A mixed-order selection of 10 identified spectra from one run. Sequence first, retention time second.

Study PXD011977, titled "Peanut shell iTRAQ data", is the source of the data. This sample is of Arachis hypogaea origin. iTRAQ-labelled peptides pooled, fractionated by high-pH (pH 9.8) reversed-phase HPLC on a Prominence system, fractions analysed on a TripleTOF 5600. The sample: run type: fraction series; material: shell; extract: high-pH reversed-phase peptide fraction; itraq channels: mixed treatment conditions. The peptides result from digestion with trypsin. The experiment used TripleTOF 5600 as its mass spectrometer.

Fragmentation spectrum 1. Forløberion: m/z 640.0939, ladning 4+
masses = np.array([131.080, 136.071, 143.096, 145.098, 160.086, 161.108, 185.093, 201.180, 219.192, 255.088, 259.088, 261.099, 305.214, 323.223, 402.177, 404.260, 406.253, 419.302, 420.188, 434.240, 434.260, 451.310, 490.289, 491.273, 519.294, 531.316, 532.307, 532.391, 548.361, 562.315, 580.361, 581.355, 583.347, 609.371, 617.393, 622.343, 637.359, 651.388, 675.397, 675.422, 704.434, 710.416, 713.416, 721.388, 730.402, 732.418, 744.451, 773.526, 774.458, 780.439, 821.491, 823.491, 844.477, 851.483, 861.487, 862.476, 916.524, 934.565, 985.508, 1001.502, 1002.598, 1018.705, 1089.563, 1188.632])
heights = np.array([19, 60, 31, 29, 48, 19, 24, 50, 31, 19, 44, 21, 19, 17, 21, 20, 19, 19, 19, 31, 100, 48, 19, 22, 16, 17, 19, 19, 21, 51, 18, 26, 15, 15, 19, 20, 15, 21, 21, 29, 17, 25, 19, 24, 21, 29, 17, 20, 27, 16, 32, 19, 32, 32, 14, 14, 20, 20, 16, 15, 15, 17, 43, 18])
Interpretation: [+304.2054]-EGAIVSASDISAAMVAEAEK[+304.2054], almost certain
Marked peaks:
305.21 intact tag
406.25 a(1)
434.26 b(1)
451.31 y(1)
491.27 b(2)
562.32 b(3)
580.36 y(2)
651.39 y(3)
675.40 b(4)
774.46 b(5)
780.44 y(4)
851.48 y(5)
861.49 b(6)
Retention time: 46.8 min

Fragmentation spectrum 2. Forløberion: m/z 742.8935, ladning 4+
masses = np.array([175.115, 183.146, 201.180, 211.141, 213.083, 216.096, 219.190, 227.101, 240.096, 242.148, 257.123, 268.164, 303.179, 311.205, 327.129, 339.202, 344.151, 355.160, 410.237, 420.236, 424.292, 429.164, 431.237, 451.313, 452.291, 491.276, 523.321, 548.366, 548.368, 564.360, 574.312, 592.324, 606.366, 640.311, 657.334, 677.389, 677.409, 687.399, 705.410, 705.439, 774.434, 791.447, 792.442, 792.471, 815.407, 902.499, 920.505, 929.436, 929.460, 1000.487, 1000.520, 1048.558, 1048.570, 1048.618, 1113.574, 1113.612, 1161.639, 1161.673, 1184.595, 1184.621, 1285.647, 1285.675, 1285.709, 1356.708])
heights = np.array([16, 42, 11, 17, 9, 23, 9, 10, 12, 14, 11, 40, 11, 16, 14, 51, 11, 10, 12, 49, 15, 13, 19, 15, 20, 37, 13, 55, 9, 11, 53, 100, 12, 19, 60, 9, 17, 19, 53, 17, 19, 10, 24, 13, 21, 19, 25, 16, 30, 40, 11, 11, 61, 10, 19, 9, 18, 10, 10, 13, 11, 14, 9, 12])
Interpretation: [+304.2054]-DATISQQIPIGALATALANASPEQQR, almost certain
Marked peaks:
175.12 y(1)
227.10 PE internal
242.15 QI internal
257.12 QQ internal
268.16 PIG internal
303.18 y(2)
339.20 QIP internal
355.16 PEQ internal
420.24 b(1)
431.24 y(3)
452.29 QIPI internal
491.28 b(2)
523.32 PIGALA internal
574.31 b(3)-H2O
592.32 b(3)
640.31 y(5)-NH3
657.33 y(5)
687.40 b(4)-H2O
705.41 b(4)
774.43 b(5)-H2O
792.44 b(5)
815.41 y(7)
902.50 b(6)-H2O
920.51 b(6)
929.44 y(8)
1000.49 y(9)
1048.56 b(7)
1113.57 y(10)
1161.64 b(8)
1184.60 y(11)
1285.65 y(12)
1356.71 y(13)
Retention time: 53.6 min

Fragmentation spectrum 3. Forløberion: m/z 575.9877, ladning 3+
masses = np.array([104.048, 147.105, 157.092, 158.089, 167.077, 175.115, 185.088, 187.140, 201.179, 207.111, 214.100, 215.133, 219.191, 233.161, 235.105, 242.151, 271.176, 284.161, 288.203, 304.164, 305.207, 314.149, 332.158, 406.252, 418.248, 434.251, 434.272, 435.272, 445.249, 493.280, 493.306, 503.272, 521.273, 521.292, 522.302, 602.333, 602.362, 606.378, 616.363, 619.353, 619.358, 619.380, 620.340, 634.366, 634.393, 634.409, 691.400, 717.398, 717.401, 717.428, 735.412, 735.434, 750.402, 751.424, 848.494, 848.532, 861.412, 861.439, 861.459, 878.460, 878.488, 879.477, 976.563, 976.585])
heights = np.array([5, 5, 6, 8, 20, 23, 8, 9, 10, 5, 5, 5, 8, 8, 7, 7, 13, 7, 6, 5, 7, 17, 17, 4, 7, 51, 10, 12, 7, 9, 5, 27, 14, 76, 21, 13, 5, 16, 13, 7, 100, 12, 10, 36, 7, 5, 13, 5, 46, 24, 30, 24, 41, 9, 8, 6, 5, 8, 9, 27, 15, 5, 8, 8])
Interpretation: [+304.2054]-ESLTIQMPSFLR, almost certain
Marked peaks:
242.15 IQ internal
271.18 y(2)-NH3
288.20 y(2)
314.15 PSF-H2O internal
332.16 PSF internal
418.25 y(3)-NH3
434.25 b(1)
435.27 y(3)
503.27 b(2)-H2O
521.29 b(2)
522.30 y(4)
602.33 y(5)-NH3
606.38 a(3)
616.36 b(3)-H2O
619.36 y(5)
634.37 b(3)
717.40 b(4)-H2O
735.41 b(4)
750.40 y(6)
848.49 b(5)
861.44 y(7)-NH3
878.46 y(7)
976.56 b(6)
Retention time: 45.8 min

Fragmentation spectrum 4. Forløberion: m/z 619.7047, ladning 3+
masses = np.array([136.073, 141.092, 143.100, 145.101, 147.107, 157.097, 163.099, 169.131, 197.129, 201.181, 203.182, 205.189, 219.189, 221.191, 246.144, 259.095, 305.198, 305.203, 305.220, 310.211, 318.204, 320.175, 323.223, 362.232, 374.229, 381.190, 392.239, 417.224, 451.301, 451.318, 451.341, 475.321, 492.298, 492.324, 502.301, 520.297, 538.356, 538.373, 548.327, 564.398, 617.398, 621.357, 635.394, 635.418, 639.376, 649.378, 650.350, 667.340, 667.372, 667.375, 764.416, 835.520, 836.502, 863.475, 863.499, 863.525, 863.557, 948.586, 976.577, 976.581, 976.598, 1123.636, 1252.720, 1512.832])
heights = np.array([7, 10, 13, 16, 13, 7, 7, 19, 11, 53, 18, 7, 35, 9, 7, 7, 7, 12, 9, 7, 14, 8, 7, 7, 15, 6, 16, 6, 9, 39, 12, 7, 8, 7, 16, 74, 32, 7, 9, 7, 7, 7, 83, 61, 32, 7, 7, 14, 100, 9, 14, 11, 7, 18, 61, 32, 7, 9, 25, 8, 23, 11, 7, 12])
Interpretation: [+304.2054]-SQFPVLFVPSK[+304.2054], almost certain
Marked peaks:
169.13 PV-CO internal
197.13 PV internal
310.21 PVL internal
318.20 y(3)^2
392.24 b(1)
451.32 y(1)
502.30 b(2)-H2O
520.30 b(2)
538.36 y(2)
617.40 y(3)-H2O
635.39 y(3)
639.38 a(3)
650.35 b(3)-NH3
667.37 b(3)
764.42 b(4)
863.50 b(5)
863.53 y(5)-H2O
976.58 b(6)
976.60 y(6)-H2O
1123.64 b(7)
Retention time: 36.9 min

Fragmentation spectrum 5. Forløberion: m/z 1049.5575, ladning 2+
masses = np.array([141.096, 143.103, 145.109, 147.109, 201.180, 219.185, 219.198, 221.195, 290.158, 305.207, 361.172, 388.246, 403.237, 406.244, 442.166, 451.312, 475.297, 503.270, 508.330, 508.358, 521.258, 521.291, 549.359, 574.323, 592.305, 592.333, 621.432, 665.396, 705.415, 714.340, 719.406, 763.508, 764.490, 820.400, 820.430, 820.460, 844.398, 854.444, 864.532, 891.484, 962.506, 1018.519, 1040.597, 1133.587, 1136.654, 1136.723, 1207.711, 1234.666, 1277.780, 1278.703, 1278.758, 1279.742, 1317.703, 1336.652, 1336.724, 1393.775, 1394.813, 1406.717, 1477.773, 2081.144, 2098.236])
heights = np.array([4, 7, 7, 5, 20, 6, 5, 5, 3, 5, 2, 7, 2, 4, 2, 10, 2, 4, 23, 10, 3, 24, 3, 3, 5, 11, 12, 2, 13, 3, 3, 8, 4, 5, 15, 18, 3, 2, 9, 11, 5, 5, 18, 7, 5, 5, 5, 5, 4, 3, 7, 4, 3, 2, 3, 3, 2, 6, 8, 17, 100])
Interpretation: [+304.2054]-TDALDAAGNTTAAIGK[+304.2054], almost certain
Marked peaks:
451.31 y(1)
503.27 b(2)-H2O
508.33 y(2)
521.29 b(2)
574.32 b(3)-H2O
592.33 b(3)
621.43 y(3)
705.42 b(4)
763.51 y(5)
820.43 b(5)
864.53 y(6)
891.48 b(6)
962.51 b(7)
1040.60 parent-H2O^2
1133.59 b(9)
1136.65 y(9)
1207.71 y(10)
1278.76 y(11)
1393.78 y(12)
1406.72 b(12)
1477.77 b(13)
Retention time: 20.4 min

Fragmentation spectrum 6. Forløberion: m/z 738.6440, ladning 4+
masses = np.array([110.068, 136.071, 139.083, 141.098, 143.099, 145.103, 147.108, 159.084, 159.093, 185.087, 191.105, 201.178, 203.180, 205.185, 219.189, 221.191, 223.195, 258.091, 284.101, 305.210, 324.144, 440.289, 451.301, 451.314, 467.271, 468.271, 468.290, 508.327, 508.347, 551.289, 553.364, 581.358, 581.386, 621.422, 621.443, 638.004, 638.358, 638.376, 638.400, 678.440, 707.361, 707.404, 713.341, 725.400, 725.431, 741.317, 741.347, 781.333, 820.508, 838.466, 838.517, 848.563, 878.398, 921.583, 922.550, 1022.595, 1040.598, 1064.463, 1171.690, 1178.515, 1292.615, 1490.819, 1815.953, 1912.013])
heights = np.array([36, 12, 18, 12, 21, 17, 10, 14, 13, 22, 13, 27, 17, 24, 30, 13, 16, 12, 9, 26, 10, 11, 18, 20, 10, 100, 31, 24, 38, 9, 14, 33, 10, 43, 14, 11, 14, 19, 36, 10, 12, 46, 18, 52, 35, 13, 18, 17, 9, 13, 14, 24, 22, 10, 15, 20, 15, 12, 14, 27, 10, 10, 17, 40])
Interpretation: [+304.2054]-YIGSLTTPPC[+57.0215]TEGVHWNILGK[+304.2054], almost certain
Marked peaks:
159.09 immonium W
305.21 intact tag
440.29 a(1)
451.31 y(1)
468.27 b(1)
508.35 y(2)
553.36 a(2)
581.36 b(2)
621.42 y(3)
638.00 y(14)^3
638.38 b(3)
707.40 b(4)-H2O
725.40 b(4)
848.56 y(5)
1022.60 b(7)-H2O
1040.60 b(7)
1171.69 y(7)
1912.01 y(14)
Retention time: 42.8 min

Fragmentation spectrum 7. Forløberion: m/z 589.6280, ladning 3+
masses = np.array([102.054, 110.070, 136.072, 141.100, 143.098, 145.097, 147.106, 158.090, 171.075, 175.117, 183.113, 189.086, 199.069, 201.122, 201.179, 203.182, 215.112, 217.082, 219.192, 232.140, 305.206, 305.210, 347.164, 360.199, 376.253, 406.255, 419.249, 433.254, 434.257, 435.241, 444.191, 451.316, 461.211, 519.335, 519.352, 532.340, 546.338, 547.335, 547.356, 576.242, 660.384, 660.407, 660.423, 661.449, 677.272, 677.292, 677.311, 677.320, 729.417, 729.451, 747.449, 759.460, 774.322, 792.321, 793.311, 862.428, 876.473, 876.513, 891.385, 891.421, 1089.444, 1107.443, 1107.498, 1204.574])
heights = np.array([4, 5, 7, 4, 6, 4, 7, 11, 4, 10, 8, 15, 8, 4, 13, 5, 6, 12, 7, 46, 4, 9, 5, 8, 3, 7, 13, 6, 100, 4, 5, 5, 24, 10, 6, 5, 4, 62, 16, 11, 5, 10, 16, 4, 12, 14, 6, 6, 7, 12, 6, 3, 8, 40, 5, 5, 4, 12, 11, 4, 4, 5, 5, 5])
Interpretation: [+304.2054]-EIISEVDTDNDGR, almost certain
Marked peaks:
102.05 immonium E
158.09 y(1)-NH3
175.12 y(1)
183.11 IS-H2O internal
189.09 SE-CO internal
201.12 IS internal
215.11 y(2)-NH3
217.08 SE internal
232.14 y(2)
347.16 y(3)
406.26 a(1)
434.26 b(1)
444.19 y(4)-NH3
461.21 y(4)
519.35 a(2)
547.34 b(2)
576.24 y(5)
660.42 b(3)
677.29 y(6)
729.45 b(4)-H2O
747.45 b(4)
792.32 y(7)
876.51 b(5)
891.39 y(8)
1089.44 y(10)-H2O
1107.44 y(10)
Retention time: 17.4 min

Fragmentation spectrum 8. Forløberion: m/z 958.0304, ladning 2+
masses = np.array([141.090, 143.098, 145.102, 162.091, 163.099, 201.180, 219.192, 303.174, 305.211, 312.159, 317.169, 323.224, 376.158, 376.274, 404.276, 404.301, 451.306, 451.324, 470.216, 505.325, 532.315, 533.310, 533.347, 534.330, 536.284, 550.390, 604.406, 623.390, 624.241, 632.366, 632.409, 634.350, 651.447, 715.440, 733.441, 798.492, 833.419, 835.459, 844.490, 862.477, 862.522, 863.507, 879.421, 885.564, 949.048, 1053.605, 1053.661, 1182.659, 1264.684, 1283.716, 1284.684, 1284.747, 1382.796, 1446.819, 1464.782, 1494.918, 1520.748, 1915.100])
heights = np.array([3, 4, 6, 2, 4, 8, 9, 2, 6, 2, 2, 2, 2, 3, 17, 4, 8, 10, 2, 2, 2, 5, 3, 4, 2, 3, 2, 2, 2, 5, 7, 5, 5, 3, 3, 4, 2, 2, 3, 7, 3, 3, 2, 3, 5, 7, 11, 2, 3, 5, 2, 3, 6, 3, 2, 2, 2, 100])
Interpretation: [+304.2054]-VEVTEPASFTVK[+304.2054], almost certain
Marked peaks:
305.21 intact tag
404.28 b(1)
451.32 y(1)
505.33 a(2)
550.39 y(2)
604.41 a(3)
651.45 y(3)
715.44 b(4)-H2O
733.44 b(4)
798.49 y(4)
862.48 b(5)
949.05 parent-H2O^2
1053.61 y(7)
1182.66 y(8)
1264.68 b(9)
1283.72 y(9)
1382.80 y(10)
1464.78 b(11)
1915.10 parent
Retention time: 23.0 min

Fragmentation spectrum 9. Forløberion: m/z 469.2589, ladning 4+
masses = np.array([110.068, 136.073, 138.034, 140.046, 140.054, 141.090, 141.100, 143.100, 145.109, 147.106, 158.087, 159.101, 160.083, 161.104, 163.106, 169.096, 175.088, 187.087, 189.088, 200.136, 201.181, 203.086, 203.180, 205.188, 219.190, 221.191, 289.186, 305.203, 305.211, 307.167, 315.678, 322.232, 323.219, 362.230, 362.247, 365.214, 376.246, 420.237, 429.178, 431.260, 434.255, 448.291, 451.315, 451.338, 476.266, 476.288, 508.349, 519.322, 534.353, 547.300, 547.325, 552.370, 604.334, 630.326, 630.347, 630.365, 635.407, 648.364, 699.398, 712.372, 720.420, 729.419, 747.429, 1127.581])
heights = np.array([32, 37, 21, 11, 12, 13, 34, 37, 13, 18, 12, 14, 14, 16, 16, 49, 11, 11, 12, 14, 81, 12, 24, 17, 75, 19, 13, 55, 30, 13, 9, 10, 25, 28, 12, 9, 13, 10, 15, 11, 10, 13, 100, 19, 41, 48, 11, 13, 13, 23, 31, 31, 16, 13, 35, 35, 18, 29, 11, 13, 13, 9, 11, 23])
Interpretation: [+304.2054]-GNATVPAMEM[+15.9949]TK[+304.2054], highly likely; [+304.2054]-GNATVPAM[+15.9949]EMTK[+304.2054], less likely
The fragments leave the site open.
Marked peaks (top candidate):
305.21 intact tag
362.23 b(1)
429.18 PAME internal
448.29 a(2)
451.32 y(1)
519.32 a(3)
534.35 y(2)-H2O
552.37 y(2)
630.35 b(4)-H2O
648.36 b(4)
699.40 y(3)
729.42 b(5)-H2O
747.43 b(5)
1127.58 y(7)
Retention time: 9.2 min

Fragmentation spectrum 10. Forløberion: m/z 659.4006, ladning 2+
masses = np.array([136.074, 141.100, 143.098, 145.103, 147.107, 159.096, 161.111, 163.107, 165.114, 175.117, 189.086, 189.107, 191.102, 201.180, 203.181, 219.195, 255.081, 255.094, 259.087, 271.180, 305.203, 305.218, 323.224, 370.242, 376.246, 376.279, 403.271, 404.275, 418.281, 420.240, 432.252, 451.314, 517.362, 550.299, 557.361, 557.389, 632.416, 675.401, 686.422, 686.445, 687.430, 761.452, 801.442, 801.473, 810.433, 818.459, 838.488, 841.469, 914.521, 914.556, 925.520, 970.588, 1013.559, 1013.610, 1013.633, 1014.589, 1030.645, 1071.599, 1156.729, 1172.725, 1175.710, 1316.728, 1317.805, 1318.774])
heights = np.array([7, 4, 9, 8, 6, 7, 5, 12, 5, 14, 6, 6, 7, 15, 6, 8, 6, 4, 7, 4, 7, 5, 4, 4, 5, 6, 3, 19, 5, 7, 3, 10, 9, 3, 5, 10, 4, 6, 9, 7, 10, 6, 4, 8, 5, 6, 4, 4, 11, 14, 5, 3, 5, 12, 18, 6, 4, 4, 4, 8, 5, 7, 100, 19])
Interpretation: [+304.2054]-VLDEGIVIR, almost certain
Marked peaks:
175.12 y(1)
271.18 y(2)-NH3
370.24 y(3)-NH3
376.28 a(1)
404.28 b(1)
517.36 b(2)
686.42 y(6)
801.44 y(7)
818.46 b(5)
914.52 y(8)
Retention time: 28.3 min